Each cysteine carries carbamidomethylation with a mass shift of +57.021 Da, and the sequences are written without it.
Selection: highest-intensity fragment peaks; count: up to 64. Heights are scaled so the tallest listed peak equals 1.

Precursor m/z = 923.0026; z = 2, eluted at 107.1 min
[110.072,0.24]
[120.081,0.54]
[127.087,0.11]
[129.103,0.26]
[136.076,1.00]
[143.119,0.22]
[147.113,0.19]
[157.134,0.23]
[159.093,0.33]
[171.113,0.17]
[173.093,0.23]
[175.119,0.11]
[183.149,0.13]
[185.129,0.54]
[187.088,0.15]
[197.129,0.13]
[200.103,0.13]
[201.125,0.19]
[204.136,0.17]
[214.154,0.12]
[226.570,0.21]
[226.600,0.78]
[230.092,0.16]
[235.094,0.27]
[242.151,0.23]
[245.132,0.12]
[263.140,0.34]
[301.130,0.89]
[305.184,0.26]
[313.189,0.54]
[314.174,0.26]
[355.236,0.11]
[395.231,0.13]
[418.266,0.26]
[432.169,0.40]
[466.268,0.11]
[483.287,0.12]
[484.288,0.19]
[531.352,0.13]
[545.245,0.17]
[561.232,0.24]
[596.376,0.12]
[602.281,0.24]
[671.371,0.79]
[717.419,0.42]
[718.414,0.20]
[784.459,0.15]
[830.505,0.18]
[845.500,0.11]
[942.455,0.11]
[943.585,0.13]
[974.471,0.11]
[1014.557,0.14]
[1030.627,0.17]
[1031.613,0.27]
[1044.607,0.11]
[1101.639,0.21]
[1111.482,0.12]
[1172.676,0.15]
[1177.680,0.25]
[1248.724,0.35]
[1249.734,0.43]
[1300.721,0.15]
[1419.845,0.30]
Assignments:
- 120.081: immonium F
- 129.103: y1-H2O
- 147.113: y1
- 159.093: immonium W
- 200.103: int. GAA
- 230.092: b1
- 242.151: int. LGA
- 301.130: b2
- 313.189: int. LGAA
- 314.174: int. EAL
- 432.169: b3
- 545.245: b4
- 602.281: b5
- 671.371: y6
- 784.459: y7
- 1044.607: y9
- 1101.639: y10
- 1172.676: y11
- 1300.721: y13
Plausible peptides:
  (+43.01)-WAMLGAAGFIIPEALNK (confidence 90%)
Modifications: carbamylation on the N-terminus; Elemental formula: C86H133N21O22S; Calculated mass: 1843.9655 Da; Matched intensity: 36%; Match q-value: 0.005; Order taken from the database: F9-I10, P12-N16

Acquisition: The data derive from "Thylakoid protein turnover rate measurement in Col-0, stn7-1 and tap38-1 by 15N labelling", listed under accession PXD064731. The sample analysed here came from Arabidopsis thaliana. Experimental condition: strain: Col-0; genotype: wild type; treatment: 15N metabolic labelling. Protease for the digest: trypsin. The peptide ions were fragmented by HCD; the mass spectrometer was Orbitrap Exploris 240.